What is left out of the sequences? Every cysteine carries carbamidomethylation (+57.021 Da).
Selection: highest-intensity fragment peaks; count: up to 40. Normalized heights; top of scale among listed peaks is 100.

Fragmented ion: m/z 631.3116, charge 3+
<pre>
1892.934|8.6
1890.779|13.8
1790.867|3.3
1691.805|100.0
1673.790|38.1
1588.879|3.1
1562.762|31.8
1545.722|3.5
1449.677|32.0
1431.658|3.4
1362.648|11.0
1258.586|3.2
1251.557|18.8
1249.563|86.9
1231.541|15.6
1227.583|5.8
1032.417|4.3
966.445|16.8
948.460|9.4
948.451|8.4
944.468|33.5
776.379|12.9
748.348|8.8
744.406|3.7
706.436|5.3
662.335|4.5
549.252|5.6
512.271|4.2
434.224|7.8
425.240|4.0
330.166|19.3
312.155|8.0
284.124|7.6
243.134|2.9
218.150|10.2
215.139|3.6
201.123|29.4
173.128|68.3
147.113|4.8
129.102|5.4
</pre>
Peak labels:
y1	147.11
y2	218.15
y4	434.22
y5	549.25
y6	662.34
y7	776.38
y9	944.47
y12	1249.56
y13	1362.65
y14	1449.68
y15	1562.76
y16	1691.81
y17	1790.87
b2	201.12
b3	330.17
b9	948.46
b15	1545.72
y1-H2O	129.10
y12-H2O	1231.54
y14-H2O	1431.66
y16-H2O	1673.79
b3-H2O	312.16
b4-H2O	425.24
b5-H2O	512.27
a2	173.13
int(EL-CO)	215.14
int(EL)	243.13
Peptide candidates: {"TVELSIPADPANLDSEAK, carrying a sodium ion in place of a proton (+21.982 Da) at an undetermined site": "high, 90%"}
From protein: Acetyl-CoA carboxylase 1 (ACACA, Q13085)
Protein positions: 1992-2009
Measured neutral mass: 1890.913 Da

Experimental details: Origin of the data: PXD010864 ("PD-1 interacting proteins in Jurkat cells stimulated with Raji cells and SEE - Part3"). Taxonomy: Homo sapiens. Sample conditions: strain: Jurkat T cells with Raji B cells; material: cell lysate; extract: Strep-Tactin affinity purification of PD-1 complexes. Protease for the digest: trypsin. Spectrometer: Orbitrap Fusion Lumos. Multiply charged fragments may be listed at their singly charged m/z, since the data were charge-deconvoluted.